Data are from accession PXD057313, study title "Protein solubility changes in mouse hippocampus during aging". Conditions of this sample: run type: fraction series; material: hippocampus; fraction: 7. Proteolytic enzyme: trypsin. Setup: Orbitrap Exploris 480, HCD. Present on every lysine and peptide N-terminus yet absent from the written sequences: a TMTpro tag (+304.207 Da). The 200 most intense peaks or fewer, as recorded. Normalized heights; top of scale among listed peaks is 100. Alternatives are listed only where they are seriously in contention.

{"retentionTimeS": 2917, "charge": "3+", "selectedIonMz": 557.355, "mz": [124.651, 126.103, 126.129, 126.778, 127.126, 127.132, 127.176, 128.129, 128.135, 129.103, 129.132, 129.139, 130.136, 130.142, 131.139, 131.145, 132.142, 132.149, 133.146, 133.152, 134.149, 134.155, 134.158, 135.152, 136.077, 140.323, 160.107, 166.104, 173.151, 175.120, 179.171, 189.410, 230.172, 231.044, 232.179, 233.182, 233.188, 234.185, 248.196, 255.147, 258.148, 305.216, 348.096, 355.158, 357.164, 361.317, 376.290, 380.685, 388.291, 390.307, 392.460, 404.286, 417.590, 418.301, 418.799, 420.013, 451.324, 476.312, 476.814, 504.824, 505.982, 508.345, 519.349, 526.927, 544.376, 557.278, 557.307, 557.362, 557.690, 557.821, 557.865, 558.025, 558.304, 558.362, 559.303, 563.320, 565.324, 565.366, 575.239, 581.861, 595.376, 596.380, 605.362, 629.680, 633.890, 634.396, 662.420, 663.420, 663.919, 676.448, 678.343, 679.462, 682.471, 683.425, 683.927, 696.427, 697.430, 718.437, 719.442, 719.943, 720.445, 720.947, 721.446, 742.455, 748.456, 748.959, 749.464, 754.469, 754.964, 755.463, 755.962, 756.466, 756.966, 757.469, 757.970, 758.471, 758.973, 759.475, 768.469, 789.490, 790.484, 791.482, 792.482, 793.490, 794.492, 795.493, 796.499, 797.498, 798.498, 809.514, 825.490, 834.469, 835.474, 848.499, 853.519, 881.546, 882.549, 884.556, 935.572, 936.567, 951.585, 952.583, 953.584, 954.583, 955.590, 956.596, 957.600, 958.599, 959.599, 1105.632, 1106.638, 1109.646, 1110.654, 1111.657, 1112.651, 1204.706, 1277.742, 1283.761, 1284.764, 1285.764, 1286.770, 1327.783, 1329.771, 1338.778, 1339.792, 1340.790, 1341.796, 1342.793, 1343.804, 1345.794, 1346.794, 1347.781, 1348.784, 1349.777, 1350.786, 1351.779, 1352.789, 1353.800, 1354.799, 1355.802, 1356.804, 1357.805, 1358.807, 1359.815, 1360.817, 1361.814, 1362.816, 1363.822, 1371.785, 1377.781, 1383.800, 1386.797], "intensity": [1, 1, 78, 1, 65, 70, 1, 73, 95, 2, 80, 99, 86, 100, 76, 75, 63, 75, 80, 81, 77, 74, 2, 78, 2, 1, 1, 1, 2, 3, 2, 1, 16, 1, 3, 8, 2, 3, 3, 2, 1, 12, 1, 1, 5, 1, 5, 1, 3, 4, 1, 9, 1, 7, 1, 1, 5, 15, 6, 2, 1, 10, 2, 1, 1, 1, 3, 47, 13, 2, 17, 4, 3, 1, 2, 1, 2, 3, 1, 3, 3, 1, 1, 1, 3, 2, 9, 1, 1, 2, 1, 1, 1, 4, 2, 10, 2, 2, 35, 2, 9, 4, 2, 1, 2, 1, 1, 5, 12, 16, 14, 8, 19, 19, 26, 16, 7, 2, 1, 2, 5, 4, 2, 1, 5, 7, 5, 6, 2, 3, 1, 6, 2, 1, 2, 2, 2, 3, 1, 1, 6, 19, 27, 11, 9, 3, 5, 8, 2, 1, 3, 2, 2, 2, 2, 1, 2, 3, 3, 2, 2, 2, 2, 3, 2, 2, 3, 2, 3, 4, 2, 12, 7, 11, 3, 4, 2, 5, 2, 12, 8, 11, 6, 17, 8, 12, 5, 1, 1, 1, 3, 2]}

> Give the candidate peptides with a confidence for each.
VKDGPGGK [99%]

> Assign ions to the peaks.
451.324 (y1); 508.345 (y2); 565.366 (y3); 662.420 (y4); 719.442 (y5); 834.469 (y6); 633.890 (y7²⁺); 404.286 (b1); 476.312 (b3²⁺); 504.824 (b4²⁺); 581.861 (b6²⁺); 376.290 (a1); 305.216 (whole tag); 126.129 (reporter ion); 127.126 (reporter ion); 127.132 (reporter ion); 128.129 (reporter ion); 128.135 (reporter ion); 129.132 (reporter ion); 129.139 (reporter ion); 130.136 (reporter ion); 130.142 (reporter ion); 131.139 (reporter ion); 131.145 (reporter ion); 132.142 (reporter ion); 132.149 (reporter ion); 133.146 (reporter ion); 133.152 (reporter ion); 134.149 (reporter ion); 134.155 (reporter ion); 134.158 (reporter ion); 135.152 (reporter ion); 476.814 (b3²⁺ M+1); 634.396 (y7²⁺ M+1); 663.420 (y4 M+1); 720.445 (y5 M+1); 721.446 (y5 M+2); 835.474 (y6 M+1)